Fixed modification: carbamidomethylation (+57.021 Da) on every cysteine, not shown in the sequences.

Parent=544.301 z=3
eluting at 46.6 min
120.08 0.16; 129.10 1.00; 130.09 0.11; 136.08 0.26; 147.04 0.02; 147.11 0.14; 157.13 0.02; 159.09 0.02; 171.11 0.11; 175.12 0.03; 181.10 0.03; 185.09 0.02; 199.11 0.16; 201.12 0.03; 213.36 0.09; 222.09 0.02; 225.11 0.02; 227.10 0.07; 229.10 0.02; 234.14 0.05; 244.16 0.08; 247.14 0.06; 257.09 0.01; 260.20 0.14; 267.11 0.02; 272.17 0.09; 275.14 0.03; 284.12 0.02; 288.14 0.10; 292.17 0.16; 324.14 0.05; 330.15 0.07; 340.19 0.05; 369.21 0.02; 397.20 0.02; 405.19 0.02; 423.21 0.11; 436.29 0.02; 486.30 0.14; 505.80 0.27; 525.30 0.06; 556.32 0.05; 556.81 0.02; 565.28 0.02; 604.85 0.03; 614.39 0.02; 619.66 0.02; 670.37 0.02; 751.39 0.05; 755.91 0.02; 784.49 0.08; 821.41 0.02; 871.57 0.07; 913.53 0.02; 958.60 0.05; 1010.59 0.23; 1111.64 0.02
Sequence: YKMPTPEGLKPEIK [near certain, 99%]
Modifications: none
Chemical formula: C75H123N17O21S
Calculated mass: 1629.8800 Da
Cleavages seen: 10 of 13
Species: Dreissena polymorpha
Measured neutral mass: 1629.881 Da
Peaks accounted for: {"y1-H2O": 129.10, "y9++": 505.80, "immonium Y": 136.08, "y9": 1010.59, "b2": 292.17, "y1": 147.11, "y2": 260.20, "y4": 486.30, "b3": 423.21, "y1-NH3": 130.09, "y7": 784.49, "int(MPT)": 330.15, "int(PEGLK)": 525.30, "int(PEI)": 340.19, "y10++": 556.32, "y11++": 604.85, "b2-NH3": 275.14, "y8": 913.53, "y10": 1111.64, "int(PEGL)": 397.20, "y5": 614.39, "int(PEG)": 284.12, "y12++": 670.37, "b3-H2O": 405.19}

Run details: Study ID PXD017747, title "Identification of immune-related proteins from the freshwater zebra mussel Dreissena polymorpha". The analysed material came from Dreissena polymorpha. The peptides result from digestion with trypsin. Instrument = Q Exactive HF.